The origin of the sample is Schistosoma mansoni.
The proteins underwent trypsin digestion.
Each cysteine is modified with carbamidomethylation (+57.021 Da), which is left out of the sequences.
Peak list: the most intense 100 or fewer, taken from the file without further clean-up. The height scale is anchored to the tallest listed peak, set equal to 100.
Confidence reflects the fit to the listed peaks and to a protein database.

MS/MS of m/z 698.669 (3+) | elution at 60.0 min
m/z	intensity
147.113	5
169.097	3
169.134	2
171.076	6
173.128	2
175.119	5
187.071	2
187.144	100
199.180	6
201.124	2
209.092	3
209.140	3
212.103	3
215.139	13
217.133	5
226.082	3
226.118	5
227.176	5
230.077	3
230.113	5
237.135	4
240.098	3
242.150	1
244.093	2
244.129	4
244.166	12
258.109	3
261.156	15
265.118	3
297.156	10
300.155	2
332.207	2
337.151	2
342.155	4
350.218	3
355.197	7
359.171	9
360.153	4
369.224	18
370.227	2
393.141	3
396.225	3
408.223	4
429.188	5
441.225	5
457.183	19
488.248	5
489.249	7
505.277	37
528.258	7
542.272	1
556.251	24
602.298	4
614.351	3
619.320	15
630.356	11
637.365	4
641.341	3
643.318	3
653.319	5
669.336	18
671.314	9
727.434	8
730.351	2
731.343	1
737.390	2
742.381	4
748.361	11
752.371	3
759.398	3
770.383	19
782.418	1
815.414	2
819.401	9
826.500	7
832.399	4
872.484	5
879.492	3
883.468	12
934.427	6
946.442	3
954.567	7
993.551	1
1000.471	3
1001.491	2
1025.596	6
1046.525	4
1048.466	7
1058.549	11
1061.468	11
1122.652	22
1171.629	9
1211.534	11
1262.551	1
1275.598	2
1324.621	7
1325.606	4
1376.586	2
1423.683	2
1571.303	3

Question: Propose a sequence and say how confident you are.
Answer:
* TLDGFHVIYNDAENPFNK: 99%

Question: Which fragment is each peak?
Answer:
147.11: y1
261.16: y2
408.22: y3
505.28: y4
619.32: y5
748.36: y6
819.40: y7
934.43: y8
1048.47: y9
1211.53: y10
1324.62: y11
1423.68: y12
215.14: b2
671.31: b6
770.38: b7
883.47: b8
1046.53: b9
1275.60: b11
244.13: y2-NH3
488.25: y4-NH3
602.30: y5-NH3
730.35: y6-H2O
752.37: b7-H2O
187.14: a2
643.32: a6
187.07: internal DA
209.14: internal HV-CO
212.10: internal NP
226.08: internal EN-H2O
230.08: internal ND
237.14: internal HV
244.09: internal EN
342.16: internal GFH
350.22: internal HVI
359.17: internal NPF
393.14: internal YND
441.23: internal GFHV
457.18: internal DGFH